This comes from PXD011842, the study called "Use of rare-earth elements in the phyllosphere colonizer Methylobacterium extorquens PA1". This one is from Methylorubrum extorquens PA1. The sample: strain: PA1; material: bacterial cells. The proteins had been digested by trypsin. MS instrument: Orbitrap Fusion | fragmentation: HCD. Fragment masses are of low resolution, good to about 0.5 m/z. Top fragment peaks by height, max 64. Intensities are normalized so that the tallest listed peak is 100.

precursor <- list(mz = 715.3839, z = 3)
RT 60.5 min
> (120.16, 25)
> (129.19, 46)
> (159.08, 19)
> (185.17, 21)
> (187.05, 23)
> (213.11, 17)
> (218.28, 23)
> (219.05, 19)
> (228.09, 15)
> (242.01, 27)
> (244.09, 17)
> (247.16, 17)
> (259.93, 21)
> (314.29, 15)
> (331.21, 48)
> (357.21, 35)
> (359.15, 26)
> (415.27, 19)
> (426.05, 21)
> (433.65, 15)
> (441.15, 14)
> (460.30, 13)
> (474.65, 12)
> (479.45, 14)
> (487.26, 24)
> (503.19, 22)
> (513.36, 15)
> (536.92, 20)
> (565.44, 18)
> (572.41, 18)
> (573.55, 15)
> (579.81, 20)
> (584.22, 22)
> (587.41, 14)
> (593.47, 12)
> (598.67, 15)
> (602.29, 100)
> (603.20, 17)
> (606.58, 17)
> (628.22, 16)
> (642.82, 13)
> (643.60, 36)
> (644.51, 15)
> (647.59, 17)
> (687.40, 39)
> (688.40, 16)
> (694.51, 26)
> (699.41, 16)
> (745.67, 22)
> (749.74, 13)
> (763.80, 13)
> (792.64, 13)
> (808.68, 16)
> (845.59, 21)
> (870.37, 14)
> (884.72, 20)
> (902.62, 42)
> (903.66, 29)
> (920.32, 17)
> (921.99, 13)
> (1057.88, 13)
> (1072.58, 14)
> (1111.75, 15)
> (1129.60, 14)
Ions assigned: y2 218.28 | y3 331.21 | y5 572.41 | y6 643.60 | y8 845.59 | y9 902.62 | y16^2+ 749.74 | b2 187.05 | b12 1129.60 | b12^2+ 565.44 | y1-H2O 129.19 | y3-NH3 314.29 | a2 159.08 | y11^2+ or b11^2+ 536.92 | b6 or y20-H2O^3+ 647.59 | b11 or y11 1072.58 | F immonium 120.16 | y6 iso1 644.51 | y9 iso1 903.66
Call: GETFLVHGGSSGIGTTAIQIAK (0.90)
Modified residues: none
Formula: C94H154N26O31
Theoretical neutral mass: 2143.1273 Da
Mass error: +1.2 ppm
Observed mass: 2143.130 Da
Order not fixed by the main ion series: G1-E2, T3-V6, H7-G12, I18-Q19, A21-K22